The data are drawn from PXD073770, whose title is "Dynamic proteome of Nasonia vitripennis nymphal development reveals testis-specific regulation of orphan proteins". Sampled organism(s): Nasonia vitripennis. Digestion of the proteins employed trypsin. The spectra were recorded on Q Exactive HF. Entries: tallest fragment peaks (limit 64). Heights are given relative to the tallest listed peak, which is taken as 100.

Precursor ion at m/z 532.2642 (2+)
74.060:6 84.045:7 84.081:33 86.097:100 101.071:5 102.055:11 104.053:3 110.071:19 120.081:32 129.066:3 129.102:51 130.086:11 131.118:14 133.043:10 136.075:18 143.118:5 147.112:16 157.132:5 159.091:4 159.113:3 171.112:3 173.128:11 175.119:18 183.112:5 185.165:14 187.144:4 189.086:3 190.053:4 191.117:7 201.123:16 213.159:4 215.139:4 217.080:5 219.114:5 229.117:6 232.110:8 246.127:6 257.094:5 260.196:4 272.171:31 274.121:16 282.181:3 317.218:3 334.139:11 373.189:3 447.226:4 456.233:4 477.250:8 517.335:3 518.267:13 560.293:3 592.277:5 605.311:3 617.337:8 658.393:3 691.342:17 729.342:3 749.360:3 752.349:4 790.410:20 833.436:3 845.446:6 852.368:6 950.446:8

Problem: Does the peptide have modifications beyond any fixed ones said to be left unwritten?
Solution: Yes, the peptide bears carbamidomethylation on C2 and carbamidomethylation on C6.

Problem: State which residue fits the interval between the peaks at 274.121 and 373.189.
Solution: The residue mass of valine (V) is 99.068, which matches the gap of 99.068.

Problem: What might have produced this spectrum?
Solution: IC[Carbamidomethyl]VVDC[Carbamidomethyl]GLK
Confidence: 90%
Other possibilities: nothing close

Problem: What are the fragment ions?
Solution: 86.097 (imm. L/I) | 129.102 (y1-H2O) | 84.081 (imm. K-NH3) | 790.410 (y7) | 691.342 (y6) | 147.112 (y1) | 274.121 (b2) | 130.086 (y1-NH3) | 133.043 (imm. C(cam)) | 950.446 (y8) | 477.250 (y4) | 246.127 (a2) | 592.277 (y5) | 260.196 (y2) | 373.189 (b3) | 317.218 (y3)

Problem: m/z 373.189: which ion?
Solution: The peak at m/z 373.189 is b3: the first 3 residues (ICV), charge 1+.